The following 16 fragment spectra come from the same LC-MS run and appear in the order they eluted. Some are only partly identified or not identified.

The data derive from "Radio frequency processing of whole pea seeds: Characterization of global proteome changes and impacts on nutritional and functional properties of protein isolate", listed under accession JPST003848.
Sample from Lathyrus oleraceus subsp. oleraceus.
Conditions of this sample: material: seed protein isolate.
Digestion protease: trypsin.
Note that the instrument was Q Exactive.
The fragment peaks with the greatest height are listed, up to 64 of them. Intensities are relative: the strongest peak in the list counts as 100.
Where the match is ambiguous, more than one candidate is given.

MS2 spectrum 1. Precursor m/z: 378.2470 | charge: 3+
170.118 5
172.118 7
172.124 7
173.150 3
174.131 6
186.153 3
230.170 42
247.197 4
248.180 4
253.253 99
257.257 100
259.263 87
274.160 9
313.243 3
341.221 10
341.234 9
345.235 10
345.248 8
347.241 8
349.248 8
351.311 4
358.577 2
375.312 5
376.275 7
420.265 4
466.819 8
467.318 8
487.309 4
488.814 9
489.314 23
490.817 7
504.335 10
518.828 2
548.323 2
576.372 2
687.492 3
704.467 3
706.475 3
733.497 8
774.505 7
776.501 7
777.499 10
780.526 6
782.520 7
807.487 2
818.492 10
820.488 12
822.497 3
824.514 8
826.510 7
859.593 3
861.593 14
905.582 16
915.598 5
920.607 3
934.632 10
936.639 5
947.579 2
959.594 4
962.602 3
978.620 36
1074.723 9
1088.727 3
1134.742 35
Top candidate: no reliable match

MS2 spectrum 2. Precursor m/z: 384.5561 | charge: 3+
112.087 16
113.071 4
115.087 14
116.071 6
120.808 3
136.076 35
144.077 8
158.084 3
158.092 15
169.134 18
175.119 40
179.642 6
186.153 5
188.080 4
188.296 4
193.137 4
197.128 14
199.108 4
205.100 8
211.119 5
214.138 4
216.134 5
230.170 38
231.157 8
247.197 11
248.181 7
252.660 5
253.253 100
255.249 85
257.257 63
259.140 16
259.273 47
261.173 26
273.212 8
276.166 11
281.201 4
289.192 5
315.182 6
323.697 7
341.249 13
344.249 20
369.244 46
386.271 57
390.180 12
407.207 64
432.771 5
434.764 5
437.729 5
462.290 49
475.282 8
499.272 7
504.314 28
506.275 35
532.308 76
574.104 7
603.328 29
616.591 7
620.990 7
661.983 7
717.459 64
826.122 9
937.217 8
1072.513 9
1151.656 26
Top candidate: (tmt)-RYPVMTR
Match confidence: 98%
Could also be: nothing close
Explained intensity: 38%
Bond coverage: 6 of 6
Explained peaks:
mz,ion
112.087,imm R-NH3
136.076,imm Y
158.092,y1-NH3
175.119,y1
230.170,cleaved tag
259.140,y2-NH3
276.166,y2
315.182,b3-NH3 2+
323.697,b3 2+
386.271,b1
390.180,y3-NH3
407.207,y3
506.275,y4
532.308,b2-NH3
603.328,y5
1151.656,p

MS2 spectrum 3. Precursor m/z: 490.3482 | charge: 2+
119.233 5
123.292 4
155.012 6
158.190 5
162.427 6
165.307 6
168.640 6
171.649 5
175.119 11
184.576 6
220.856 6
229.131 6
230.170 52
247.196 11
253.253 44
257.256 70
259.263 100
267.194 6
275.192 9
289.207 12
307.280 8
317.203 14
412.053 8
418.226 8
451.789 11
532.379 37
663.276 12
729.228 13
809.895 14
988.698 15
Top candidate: no confident match

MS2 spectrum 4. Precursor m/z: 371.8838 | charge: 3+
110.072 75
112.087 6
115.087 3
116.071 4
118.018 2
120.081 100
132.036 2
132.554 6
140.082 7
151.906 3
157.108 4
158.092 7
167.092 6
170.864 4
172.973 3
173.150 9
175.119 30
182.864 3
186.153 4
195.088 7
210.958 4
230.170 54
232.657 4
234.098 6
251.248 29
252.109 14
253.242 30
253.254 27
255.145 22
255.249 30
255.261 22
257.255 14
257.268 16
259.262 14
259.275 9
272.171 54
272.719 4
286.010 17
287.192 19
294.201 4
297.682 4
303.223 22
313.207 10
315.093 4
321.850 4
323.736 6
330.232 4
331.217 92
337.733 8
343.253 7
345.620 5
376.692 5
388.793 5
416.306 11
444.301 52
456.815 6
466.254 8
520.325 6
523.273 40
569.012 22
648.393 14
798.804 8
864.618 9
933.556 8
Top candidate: (tmt)-TLFGGHPR
Match confidence: 90%
Could also be: nothing close
Explained intensity: 59%
Bond coverage: 6 of 7
Explained peaks:
mz,ion
110.072,imm H
112.087,imm R-NH3
120.081,imm F
157.108,y1-H2O
158.092,y1-NH3
167.092,int. GH-CO
175.119,y1
195.088,int. GH
230.170,cleaved tag
252.109,int. GGH
255.145,y2-NH3
272.171,y2
303.223,a1
331.217,b1
416.306,a2
444.301,b2
466.254,y4
523.273,y5
648.393,b4

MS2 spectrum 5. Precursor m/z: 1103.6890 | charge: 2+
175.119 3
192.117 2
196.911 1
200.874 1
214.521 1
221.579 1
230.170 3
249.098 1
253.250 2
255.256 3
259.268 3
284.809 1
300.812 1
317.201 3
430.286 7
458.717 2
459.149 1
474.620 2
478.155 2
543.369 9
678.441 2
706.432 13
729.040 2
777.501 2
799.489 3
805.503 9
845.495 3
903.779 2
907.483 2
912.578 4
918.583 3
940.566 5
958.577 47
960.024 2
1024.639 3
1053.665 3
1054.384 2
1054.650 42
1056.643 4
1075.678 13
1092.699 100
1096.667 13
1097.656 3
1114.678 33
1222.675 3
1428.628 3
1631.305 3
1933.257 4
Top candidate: (tmt)-LHK(tmt)LLGNRWSLIAAR
Match confidence: 25%
Could also be: something unlisted [75%]
Explained peaks:
mz,ion
175.119,y1
230.170,cleaved tag
430.286,y4
543.369,y5

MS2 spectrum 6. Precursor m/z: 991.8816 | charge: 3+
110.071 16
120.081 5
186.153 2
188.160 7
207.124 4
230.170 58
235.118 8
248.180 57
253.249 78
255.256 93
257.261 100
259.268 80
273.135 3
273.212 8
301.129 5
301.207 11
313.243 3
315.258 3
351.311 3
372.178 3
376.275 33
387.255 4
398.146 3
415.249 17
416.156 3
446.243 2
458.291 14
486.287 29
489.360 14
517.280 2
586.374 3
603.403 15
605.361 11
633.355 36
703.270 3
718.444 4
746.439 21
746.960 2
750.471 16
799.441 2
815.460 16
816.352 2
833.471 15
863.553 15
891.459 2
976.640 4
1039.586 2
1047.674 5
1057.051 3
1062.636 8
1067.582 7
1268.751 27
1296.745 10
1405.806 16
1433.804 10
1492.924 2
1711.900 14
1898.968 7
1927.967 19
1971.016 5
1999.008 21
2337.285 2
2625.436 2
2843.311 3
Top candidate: unidentified

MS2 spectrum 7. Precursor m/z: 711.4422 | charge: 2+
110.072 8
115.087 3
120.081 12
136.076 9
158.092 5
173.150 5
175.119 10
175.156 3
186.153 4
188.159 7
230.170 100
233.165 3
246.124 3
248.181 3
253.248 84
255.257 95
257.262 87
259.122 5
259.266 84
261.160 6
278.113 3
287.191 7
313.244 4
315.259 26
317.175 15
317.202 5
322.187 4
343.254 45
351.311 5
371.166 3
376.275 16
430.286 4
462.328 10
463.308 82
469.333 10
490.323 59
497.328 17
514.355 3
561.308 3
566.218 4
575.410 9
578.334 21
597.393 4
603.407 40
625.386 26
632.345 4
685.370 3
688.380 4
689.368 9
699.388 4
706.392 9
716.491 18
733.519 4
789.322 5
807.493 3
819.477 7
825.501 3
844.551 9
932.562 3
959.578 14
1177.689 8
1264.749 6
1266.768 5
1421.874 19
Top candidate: (tmt)-LFESINLK(tmt)
Match confidence: 55%
Could also be: something unlisted [45%]
Explained peaks:
mz,ion
120.081,imm F
230.170,cleaved tag
315.259,a1
343.254,b1
376.275,y1
462.328,a2
490.323,b2
603.407,y3
688.380,b4-H2O
706.392,b4
716.491,y4
819.477,b5
932.562,y6
1421.874,p

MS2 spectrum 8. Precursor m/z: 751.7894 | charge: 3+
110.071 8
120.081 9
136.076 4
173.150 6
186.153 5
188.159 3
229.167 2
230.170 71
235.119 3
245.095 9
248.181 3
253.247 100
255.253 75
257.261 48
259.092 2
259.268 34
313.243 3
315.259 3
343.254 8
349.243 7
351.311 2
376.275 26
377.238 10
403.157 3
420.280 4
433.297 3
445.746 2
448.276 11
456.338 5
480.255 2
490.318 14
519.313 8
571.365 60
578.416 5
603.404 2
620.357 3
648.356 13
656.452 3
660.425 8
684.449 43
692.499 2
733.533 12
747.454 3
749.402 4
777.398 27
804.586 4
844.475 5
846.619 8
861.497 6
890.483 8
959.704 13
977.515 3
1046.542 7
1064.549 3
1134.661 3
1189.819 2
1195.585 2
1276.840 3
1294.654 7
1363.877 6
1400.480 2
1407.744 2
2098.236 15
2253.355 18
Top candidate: [+229.1629]-ILSLIC[+45.9877]LNC[+45.9877]LK[+229.1629]LK[+229.1629]
Match confidence: 45%
Could also be: something unlisted [55%]
Explained peaks:
mz,ion
230.170,cleaved tag
315.259,a1
343.254,b1
376.275,y1
456.338,b2
656.452,b4
846.619,y3
959.704,y4
1294.654,b9
1407.744,b10
2253.355,p

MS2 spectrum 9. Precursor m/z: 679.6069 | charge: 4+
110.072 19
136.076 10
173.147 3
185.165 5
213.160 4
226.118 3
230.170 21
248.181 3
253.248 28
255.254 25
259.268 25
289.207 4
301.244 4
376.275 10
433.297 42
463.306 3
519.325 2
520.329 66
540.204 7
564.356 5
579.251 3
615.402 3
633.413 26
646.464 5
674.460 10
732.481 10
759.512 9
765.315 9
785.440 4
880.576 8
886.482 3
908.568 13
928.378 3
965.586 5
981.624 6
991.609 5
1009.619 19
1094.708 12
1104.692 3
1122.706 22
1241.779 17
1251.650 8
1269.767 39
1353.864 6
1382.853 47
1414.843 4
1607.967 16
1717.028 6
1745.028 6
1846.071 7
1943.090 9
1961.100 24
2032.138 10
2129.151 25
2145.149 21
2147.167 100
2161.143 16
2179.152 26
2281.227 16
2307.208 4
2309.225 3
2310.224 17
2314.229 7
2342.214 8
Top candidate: no reliable match

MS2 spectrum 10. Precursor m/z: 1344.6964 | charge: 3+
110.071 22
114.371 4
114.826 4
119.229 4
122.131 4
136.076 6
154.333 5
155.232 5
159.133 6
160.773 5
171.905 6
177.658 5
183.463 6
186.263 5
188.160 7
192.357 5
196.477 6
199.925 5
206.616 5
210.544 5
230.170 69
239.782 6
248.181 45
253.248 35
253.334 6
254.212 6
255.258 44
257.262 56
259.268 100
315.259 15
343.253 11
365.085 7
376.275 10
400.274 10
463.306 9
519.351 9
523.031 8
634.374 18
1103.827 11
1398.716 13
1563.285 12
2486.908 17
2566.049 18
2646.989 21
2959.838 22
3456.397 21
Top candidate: no confident match

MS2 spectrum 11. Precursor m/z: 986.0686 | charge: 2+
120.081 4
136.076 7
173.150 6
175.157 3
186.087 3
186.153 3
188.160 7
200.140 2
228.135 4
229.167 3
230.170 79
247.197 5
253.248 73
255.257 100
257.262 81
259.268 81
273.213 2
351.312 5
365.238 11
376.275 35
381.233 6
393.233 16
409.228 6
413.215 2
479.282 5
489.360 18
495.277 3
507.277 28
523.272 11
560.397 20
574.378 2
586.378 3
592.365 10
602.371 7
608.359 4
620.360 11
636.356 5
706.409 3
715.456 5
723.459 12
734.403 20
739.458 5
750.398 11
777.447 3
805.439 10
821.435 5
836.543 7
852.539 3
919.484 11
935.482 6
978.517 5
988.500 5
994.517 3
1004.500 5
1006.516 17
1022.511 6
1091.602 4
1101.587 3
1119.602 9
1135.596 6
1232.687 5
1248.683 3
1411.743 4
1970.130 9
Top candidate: (tmt)-LADDFTNLLYSLK(tmt)
Match confidence: 50%
Could also be: something unlisted [50%]
Explained peaks:
mz,ion
120.081,imm F
136.076,imm Y
230.170,cleaved tag
376.275,y1
489.360,y2
739.458,y4
852.539,y5
978.517,a7
988.500,b7-H2O
1006.516,b7
1091.602,a8
1101.587,b8-H2O
1119.602,b8
1232.687,b9

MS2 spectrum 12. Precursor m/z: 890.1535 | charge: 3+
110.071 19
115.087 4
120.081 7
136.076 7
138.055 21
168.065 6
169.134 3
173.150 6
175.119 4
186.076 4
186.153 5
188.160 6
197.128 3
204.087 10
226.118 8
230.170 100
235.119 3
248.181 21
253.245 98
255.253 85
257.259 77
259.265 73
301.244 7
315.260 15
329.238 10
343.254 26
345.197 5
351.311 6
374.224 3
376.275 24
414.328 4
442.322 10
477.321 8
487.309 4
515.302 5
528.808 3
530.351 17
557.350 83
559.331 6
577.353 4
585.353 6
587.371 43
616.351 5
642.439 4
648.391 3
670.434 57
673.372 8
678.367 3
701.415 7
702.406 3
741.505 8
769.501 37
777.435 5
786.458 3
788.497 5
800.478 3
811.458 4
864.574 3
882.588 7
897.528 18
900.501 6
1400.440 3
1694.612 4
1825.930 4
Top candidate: no confident match
Some peaks fit a peptide that may have been co-isolated: (tmt)-LVDLVIPVNGPGK(tmt), charge 2, m/z 890.06; its peaks: y1 376.275, b2 442.322, y3 530.351, b3 557.350, y4 587.371, b4 670.434, y5 701.415, b5 769.501, y6 800.478, b6 882.588

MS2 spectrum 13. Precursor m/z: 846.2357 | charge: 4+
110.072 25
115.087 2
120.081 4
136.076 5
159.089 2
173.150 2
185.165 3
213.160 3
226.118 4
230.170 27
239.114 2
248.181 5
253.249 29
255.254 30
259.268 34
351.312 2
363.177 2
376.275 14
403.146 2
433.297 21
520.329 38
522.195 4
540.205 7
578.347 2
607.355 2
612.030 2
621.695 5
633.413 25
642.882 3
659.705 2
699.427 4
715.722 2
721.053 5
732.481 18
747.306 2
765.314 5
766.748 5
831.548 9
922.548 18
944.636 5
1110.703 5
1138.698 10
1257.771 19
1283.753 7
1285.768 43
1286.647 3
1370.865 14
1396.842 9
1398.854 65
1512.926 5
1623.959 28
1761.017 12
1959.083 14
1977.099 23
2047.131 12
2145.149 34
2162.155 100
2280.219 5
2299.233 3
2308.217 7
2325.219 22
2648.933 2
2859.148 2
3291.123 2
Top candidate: [+229.1629]-SK[+229.1629]PRTLFLPQC[+45.9877]TDADFILVVLSGK[+229.1629]
Match confidence: 90%
Could also be: nothing close
Explained peaks:
mz,ion
120.081,imm F
230.170,cleaved tag
376.275,y1
433.297,y2
520.329,y3
633.413,y4
732.481,y5
831.548,y6
944.636,y7
2325.219,b16

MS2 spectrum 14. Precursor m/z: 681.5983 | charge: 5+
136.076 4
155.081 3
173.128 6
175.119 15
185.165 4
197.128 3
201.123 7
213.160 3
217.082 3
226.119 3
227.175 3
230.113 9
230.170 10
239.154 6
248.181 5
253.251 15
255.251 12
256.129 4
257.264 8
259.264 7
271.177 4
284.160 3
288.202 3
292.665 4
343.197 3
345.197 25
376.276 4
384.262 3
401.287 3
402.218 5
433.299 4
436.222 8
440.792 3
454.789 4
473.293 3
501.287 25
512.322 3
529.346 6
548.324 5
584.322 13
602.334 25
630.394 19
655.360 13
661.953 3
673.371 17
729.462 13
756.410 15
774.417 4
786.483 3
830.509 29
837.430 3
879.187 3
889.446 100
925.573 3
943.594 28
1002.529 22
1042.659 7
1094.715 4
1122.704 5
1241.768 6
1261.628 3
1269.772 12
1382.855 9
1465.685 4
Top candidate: unidentified

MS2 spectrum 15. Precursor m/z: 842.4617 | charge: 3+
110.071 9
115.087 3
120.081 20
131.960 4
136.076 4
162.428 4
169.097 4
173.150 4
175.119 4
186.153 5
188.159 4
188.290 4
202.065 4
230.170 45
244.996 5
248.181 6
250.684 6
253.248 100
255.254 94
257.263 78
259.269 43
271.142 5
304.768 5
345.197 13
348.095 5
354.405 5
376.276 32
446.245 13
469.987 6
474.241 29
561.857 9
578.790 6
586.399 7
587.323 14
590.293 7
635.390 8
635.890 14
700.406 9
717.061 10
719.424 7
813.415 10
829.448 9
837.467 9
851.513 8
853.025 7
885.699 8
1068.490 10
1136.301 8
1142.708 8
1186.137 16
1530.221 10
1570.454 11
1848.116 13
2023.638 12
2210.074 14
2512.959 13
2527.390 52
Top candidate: unknown

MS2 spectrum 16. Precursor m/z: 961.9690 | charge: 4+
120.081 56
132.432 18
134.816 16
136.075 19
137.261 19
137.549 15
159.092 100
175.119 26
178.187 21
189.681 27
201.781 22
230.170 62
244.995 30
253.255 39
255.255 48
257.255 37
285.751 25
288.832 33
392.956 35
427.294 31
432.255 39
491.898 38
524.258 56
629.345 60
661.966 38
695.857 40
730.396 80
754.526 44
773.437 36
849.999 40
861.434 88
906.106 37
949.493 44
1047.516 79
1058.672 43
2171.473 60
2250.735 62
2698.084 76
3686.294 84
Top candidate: [+229.1629]-GNLDTMWLETLMALIGEQFGDSEDIC[+45.9877]GVVASVR
Match confidence: 60%
Could also be: something unlisted [40%]
Explained peaks:
mz,ion
120.081,imm F
159.092,imm W
175.119,y1
230.170,cleaved tag
432.255,y4
524.258,y10-NH3 2+
629.345,b4
730.396,b5
861.434,b6
949.493,y9
1047.516,b7